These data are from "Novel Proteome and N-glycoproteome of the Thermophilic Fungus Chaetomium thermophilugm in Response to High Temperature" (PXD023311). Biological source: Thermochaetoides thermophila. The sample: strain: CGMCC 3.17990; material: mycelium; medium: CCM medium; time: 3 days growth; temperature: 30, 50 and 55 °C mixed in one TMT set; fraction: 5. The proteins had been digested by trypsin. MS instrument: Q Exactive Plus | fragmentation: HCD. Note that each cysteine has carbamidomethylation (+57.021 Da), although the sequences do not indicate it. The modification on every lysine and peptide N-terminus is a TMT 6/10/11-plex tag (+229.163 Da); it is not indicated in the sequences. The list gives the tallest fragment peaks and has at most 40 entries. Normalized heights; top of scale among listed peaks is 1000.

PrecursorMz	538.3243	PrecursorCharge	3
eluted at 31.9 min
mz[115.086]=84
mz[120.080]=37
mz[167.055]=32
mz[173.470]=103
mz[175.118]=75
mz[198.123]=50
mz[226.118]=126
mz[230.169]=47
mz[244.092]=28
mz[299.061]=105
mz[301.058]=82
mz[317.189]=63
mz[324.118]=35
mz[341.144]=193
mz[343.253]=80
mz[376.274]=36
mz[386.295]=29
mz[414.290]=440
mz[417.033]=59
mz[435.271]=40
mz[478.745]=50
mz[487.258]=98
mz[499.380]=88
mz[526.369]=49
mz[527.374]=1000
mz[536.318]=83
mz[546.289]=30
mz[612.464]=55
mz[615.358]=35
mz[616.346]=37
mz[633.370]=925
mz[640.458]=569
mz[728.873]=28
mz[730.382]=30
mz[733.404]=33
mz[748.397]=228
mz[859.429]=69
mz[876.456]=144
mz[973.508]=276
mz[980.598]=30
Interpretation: LAIIPQDPTLFR
Confidence: almost certain
Modified residues: only the fixed ones | Elemental formula: C73[13C]4H126N17[15N]O19 | Monoisotopic mass: 1611.9551 Da | Precursor error: -2.5 ppm | Share of listed intensity explained: 88% | Taxon: Chaetomium thermophilum | Observed mass: 1611.951 Da | Order taken from the database: L10-F11
Fragment ions: y1 175.118, y3 435.271, y4 536.318, y5 633.370, y5^2 317.189, y6 748.397, y7 876.456, y8 973.508, y8^2 487.258, b1 343.253, b2 414.290, b3 527.374, b4 640.458, b7 980.598, y5-18 615.358, y5-17 616.346, y6-18 730.382, y7-17 859.429, y8-17^2 478.745, a2 386.295, a3 499.380, a4 612.464, PQ-28 internal 198.123, PQ internal 226.118, QD internal 244.092, PQD internal 341.144, Imm-F 120.080, tag ion 230.169